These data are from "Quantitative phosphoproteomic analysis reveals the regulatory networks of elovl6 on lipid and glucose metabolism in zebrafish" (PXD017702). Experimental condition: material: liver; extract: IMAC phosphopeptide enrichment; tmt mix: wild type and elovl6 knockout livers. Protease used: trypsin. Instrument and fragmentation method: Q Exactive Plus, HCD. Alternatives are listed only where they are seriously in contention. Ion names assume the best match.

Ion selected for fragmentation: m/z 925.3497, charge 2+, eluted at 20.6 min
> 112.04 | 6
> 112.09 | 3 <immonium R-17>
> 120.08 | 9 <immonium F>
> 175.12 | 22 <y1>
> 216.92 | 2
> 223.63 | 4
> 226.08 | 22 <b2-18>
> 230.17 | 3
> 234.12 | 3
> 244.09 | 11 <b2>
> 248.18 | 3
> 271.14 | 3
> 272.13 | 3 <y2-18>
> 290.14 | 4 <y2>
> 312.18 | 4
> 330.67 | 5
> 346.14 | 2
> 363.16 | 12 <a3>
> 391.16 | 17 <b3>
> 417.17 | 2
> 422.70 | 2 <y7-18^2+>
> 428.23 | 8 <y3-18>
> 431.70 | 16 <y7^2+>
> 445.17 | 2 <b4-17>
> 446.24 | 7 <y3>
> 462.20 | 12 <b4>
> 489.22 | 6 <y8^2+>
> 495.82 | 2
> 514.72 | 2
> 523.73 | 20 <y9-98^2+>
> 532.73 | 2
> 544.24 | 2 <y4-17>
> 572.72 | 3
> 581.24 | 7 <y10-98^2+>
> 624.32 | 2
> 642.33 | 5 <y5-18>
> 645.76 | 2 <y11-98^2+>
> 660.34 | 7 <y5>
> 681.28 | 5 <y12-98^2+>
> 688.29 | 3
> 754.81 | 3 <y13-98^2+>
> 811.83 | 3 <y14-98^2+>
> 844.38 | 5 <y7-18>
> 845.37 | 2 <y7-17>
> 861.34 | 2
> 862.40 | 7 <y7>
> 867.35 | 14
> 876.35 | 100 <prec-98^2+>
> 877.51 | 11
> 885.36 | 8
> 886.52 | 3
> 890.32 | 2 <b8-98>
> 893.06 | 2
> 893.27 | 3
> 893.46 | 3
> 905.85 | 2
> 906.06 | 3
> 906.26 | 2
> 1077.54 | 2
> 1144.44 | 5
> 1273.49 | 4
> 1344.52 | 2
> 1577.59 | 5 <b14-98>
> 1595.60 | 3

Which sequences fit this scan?
1. [Acetyl]-SNFAEDS[Phospho]DSDVDRDR	99%

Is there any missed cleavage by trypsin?
1: after R13.

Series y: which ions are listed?
y1, y2, y3, y5, y7 and y8.